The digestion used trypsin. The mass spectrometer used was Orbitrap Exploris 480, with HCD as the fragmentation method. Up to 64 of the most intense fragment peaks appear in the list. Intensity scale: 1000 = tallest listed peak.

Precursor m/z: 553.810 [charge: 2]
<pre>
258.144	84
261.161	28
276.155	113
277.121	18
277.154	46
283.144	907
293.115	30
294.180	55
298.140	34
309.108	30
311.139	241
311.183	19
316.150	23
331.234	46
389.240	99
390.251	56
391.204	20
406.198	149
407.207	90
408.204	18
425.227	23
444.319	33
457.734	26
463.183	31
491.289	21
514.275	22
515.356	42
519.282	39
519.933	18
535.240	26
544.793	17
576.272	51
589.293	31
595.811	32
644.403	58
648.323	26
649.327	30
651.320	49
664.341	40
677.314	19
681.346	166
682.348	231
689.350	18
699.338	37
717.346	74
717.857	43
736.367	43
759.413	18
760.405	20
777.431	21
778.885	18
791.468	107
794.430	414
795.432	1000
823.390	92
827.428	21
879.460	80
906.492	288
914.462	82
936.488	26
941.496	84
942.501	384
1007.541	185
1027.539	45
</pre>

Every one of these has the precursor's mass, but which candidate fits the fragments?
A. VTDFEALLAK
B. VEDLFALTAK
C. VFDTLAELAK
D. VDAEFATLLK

Select A (VTDFEALLAK).

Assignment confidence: high, 99%
Fragment matches: 942.501 -> b9-H2O, 906.492 -> y8, 1007.541 -> y9, 791.468 -> y7, 644.403 -> y6, 331.234 -> y3, 515.356 -> y5, 298.140 -> b3-H2O, 444.319 -> y4, 316.150 -> b3
Further peaks fit a co-eluting peptide: YFLEYLEK [z=2] - 276.155 -> y2, 311.139 -> b2, 389.240 -> y3, 681.346 -> y5, 794.430 -> y6, 941.496 -> y7